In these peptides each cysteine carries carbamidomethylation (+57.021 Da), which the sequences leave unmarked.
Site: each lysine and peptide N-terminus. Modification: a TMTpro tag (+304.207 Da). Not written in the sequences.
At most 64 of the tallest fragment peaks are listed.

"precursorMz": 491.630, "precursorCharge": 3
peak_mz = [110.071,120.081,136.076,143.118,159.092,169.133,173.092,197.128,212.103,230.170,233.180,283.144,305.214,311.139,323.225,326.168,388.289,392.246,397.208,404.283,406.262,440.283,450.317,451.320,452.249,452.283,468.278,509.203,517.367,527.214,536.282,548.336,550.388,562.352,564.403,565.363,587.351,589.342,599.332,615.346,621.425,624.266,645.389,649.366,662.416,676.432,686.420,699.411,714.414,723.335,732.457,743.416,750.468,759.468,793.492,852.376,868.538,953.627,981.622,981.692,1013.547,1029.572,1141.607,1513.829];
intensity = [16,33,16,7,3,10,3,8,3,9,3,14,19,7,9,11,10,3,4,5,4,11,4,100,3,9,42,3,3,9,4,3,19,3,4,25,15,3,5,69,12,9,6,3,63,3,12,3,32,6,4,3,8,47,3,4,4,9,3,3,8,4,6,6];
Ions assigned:
y(1)	451.320
y(2)	565.363
y(3)	662.416
y(4)	759.468
b(1)	468.278
b(2)	615.346
b(3)	714.414
y(2)-NH3	548.336
y(3)-NH3	645.389
a(1)	440.283
a(2)	587.351
a(3)	686.420
int. VP-CO	169.133
int. VP	197.128
int. PN	212.103
immonium F	120.081
immonium Y	136.076
intact tag	305.214
Shortlist:
* YFVPPNK - 99%
Modifications: only the fixed ones; Elemental formula: C59[13C]14H111N11[15N]4O16; Intensity explained: 65%; Cleavages seen: 6 of 6; Species: Rattus norvegicus; Neutral mass: 1471.868 Da; Order taken from the database: none

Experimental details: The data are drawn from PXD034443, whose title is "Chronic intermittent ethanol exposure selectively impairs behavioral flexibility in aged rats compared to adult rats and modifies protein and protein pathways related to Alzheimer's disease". The sample is from Rattus norvegicus. Sample details: material: hippocampus; time: young adult (8 weeks old at start); tmt mix: ethanol gavage and water gavage rats; fraction: 17. Digested with trypsin. Recorded on Q Exactive HF.